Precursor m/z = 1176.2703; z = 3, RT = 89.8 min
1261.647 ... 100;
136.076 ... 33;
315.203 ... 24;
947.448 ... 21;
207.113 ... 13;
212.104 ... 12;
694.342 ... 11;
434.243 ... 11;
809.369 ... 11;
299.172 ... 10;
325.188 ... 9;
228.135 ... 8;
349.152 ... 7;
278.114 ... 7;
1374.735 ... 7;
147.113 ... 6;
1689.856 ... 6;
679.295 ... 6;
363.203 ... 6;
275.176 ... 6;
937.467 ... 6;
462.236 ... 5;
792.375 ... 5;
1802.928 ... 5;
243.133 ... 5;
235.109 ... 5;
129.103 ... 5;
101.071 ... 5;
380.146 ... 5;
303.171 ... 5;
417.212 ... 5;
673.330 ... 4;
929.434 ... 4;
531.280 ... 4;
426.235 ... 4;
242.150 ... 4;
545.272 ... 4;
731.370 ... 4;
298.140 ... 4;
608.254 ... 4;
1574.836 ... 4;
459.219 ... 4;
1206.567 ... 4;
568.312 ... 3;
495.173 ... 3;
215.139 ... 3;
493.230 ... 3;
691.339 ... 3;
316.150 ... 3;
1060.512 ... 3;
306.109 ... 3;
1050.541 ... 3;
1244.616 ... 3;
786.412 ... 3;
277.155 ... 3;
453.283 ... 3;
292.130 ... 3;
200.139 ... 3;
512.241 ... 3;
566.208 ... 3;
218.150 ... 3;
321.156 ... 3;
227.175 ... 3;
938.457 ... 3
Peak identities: 147.113 y1, 218.150 y2, 315.203 y3, 531.280 y5, 694.342 y6, 809.369 y7, 937.467 y8, 1050.541 y9, 1261.647 y11, 1374.735 y12, 1574.836 y14, 1689.856 y15, 1802.928 y16, 235.109 b2, 292.130 b3, 349.152 b4, 462.236 b5, 691.339 b7, 1206.567 b12, 129.103 y1-H2O, 200.139 y2-H2O, 426.235 y4-H2O, 1244.616 y11-NH3, 673.330 b7-H2O, 786.412 b8-H2O, 1060.512 b11-NH3, 207.113 a2, 321.156 a4, 434.243 a5, 212.104 internal PN, 215.139 internal TL, 227.175 internal LL, 228.135 internal NL, 242.150 internal LQ, 243.133 internal LE, 277.155 internal YL, 278.114 internal YGG, 298.140 internal EPA, 299.172 internal GLQ, 316.150 internal LDS, 325.188 internal IPN, 380.146 internal SEY, 453.283 internal PNLK, 493.230 internal SEYL, 495.173 internal DSEY, 568.312 internal PNLKD, 731.370 internal PNLKDY, 101.071 imm Q, 136.076 imm Y
Assignment: AYGGLQTLADSEYLLELDSLIPNLKDYSEPAK (99%)
PTMs: none
Elemental formula: C159H248N36O54
Monoisotopic mass: 3525.7767 Da
Error: +3.5 ppm
Share of listed intensity explained: 83%
Residues the ladder does not order: A1-Y2, Q6-T7, L8-E12, Y13-E16, S19-L20, P22-N23, S28-E29

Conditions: Experimental condition: material: cell pellet. Digestion was done with trypsin. Acquired on Q Exactive.